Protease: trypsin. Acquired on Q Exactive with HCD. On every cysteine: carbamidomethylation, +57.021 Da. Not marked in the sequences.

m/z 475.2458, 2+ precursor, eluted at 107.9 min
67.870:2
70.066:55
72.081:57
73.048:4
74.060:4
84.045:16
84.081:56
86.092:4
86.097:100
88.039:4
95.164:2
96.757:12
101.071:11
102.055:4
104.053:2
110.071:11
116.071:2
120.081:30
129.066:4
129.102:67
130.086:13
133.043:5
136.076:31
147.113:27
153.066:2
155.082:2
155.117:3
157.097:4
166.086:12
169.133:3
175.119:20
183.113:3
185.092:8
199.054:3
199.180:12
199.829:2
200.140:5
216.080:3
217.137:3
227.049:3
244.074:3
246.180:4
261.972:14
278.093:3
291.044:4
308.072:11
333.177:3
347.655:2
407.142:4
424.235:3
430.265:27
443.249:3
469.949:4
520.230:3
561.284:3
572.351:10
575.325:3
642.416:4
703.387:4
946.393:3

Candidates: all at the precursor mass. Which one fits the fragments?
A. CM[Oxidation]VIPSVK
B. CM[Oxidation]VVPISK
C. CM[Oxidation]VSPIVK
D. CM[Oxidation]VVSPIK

CM[Oxidation]VIPSVK, option A.

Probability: 98%
What each peak is: imm. P 70.066 | imm. V 72.081 | imm. K-NH3 84.081 | imm. L/I 86.097 | imm. M 104.053 | y1-H2O 129.102 | y1-NH3 130.086 | a1 133.043 | y1 147.113 | int(PS-CO) 157.097 | int(PS) 185.092 | b2-CH4SO 244.074 | y2 246.180 | b2 308.072 | b3 407.142 | y4 430.265 | p-CH4SO 2+ 443.249 | b4 520.230 | y6 642.416